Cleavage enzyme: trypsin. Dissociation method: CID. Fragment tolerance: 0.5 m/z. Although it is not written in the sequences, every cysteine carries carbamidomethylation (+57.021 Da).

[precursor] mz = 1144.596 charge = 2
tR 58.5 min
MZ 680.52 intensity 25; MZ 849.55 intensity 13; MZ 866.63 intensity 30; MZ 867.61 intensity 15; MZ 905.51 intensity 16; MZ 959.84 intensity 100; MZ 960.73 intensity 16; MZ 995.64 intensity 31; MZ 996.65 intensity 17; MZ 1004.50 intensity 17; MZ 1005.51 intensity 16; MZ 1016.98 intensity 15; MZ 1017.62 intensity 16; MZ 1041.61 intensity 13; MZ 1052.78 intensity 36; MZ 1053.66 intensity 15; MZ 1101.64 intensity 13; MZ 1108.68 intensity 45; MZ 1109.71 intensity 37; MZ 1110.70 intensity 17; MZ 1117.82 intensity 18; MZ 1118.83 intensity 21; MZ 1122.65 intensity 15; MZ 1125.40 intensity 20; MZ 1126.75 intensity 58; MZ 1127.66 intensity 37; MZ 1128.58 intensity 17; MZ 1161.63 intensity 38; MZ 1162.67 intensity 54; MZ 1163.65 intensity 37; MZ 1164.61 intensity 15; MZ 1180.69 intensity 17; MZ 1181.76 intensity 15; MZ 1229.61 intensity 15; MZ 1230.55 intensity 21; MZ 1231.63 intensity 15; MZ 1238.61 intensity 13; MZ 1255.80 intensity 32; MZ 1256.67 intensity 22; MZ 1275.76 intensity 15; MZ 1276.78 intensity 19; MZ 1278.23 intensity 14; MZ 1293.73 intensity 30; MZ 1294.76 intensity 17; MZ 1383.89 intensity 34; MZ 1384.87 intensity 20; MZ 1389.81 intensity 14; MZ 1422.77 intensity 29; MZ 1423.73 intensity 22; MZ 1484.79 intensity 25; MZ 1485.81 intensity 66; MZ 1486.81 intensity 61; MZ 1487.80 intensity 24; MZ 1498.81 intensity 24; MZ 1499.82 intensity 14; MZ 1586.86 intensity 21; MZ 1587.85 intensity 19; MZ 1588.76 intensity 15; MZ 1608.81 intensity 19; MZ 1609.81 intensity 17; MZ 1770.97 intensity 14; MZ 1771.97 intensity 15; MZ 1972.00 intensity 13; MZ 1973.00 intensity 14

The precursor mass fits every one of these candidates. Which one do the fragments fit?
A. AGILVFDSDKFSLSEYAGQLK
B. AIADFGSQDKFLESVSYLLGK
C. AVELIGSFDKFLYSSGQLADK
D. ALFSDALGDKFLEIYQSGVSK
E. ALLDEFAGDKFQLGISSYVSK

Option: B; peptide: AIADFGSQDKFLESVSYLLGK. Tally of matched b and y ions: 3 for A, 17 for B, 1 for C, 3 for D and 3 for E.

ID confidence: 99%
Annotation:
ion	m/z
y6	680.52
y8-NH3	849.55
y8	866.63
y8 isotope	867.61
b9	905.51
y17 2+	959.84
y9	995.64
y9 isotope	996.65
y19 2+	1052.78
y10	1108.68
y10 isotope	1109.71
b11-H2O	1162.67
b11-H2O isotope	1163.65
b11	1180.69
b11 isotope	1181.76
y11	1255.80
y11 isotope	1256.67
b12-H2O	1275.76
b12-NH3	1276.78
b12	1293.73
b12 isotope	1294.76
y12	1383.89
y12 isotope	1384.87
b13	1422.77
b13 isotope	1423.73
y13	1498.81
y13 isotope	1499.82
b15	1608.81
b15 isotope	1609.81
y16	1770.97
y16 isotope	1771.97
b18	1972.00
b18 isotope	1973.00